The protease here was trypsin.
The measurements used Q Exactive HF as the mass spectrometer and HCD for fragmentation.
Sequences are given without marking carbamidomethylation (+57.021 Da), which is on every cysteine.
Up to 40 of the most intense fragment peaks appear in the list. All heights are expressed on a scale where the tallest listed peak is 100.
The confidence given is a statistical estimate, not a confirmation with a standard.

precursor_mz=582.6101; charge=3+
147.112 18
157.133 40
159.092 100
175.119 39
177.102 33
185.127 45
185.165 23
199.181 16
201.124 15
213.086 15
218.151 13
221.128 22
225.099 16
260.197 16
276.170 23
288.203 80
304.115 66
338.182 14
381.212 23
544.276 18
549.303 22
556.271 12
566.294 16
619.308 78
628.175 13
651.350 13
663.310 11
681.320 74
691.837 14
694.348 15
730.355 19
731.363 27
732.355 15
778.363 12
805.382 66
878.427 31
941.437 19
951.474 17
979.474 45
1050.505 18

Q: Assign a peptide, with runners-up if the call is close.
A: HSLLDDPYWSEDLR
How sure: confident, 99%

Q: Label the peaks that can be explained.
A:
159.092  W immonium
288.203  y2+
619.308  y5+
681.320  b6+
805.382  y6+
175.119  y1+
941.437  b8+
566.294  b5+
225.099  b2+
201.124  int. SL
213.086  int. DP
338.182  b3+
663.310  b6-H2O+

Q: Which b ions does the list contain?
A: b2, b3, b5, b6 and b8.